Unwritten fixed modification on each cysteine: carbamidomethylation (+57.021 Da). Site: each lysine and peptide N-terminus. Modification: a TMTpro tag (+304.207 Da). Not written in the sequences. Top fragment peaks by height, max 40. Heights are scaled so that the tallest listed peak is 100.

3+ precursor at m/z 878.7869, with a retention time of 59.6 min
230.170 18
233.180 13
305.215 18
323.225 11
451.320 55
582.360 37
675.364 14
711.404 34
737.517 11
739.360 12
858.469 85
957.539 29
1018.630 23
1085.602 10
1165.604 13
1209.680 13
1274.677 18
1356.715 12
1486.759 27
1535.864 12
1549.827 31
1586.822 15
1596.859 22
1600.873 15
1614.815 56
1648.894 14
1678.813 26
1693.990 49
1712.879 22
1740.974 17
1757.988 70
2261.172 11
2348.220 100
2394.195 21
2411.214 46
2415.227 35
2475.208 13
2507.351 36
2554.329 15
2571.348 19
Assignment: KMEM[+15.9949]EM[+15.9949]EQVFEMK (low) or KM[+15.9949]EM[+15.9949]EMEQVFEMK (very low) or KM[+15.9949]EMEM[+15.9949]EQVFEMK (very low)
These differ only in where the modification sits.
What each peak is (top candidate):
mz,ion
858.469,y4
451.320,y1
582.360,y2
711.404,y3
957.539,y5
1712.879,b9-CH4SO
305.215,whole tag
1209.680,b5-CH4SO
1356.715,b6-CH4SO
737.517,b1
1085.602,y6

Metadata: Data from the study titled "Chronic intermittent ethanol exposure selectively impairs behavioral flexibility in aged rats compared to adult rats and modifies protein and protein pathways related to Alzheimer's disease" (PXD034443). The sample derives from Rattus norvegicus. Recorded for this sample: material: hippocampus; time: aged (70 weeks old at start); tmt mix: ethanol gavage and water gavage rats; fraction: 24. Proteins were subjected to digestion with trypsin. Instrument | Q Exactive HF.